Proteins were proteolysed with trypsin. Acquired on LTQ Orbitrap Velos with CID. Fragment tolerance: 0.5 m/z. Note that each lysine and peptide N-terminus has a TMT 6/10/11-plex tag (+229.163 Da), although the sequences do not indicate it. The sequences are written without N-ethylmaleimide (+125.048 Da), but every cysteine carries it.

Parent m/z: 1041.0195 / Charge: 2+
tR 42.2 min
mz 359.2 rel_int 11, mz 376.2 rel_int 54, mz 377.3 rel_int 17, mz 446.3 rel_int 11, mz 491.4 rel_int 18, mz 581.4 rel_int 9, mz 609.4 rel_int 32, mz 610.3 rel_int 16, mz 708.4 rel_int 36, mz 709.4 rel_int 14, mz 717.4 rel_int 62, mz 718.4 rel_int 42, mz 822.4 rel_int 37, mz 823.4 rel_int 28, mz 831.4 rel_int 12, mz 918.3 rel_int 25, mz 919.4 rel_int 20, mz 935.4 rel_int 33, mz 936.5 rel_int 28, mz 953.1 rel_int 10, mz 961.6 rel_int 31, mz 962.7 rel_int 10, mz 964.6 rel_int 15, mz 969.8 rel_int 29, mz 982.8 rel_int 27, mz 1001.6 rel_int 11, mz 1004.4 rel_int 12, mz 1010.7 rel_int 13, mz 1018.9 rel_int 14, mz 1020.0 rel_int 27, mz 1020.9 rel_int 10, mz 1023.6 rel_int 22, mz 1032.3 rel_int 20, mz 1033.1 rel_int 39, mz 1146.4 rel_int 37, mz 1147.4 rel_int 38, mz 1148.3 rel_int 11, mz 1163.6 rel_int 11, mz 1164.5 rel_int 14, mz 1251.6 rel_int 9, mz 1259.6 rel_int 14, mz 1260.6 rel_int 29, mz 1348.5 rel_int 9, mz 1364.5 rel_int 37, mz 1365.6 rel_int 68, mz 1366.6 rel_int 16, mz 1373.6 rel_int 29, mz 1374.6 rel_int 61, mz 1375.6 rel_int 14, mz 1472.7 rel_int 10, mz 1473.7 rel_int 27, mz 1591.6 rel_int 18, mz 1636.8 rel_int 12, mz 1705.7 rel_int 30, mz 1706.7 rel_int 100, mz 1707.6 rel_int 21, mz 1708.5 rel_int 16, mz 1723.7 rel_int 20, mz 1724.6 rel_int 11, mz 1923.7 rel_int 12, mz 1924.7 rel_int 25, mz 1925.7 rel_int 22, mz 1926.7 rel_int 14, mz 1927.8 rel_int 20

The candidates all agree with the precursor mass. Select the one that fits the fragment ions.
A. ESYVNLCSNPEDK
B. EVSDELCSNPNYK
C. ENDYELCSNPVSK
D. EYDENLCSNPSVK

ESYVNLCSNPEDK (A).

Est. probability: 99%
Assigned peaks:
y1: 376.2
y2: 491.4
y4: 717.4
y5: 831.4
y6: 918.3
y7: 1146.4
y8: 1259.6
y9: 1373.6
y10: 1472.7
b1: 359.2
b2: 446.3
b3: 609.4
b4: 708.4
b5: 822.4
b6: 935.4
b7: 1163.6
b9: 1364.5
b12: 1705.7
a3: 581.4
parent-18(2+): 1032.3
y1+i: 377.3
b3+i: 610.3
b4+i: 709.4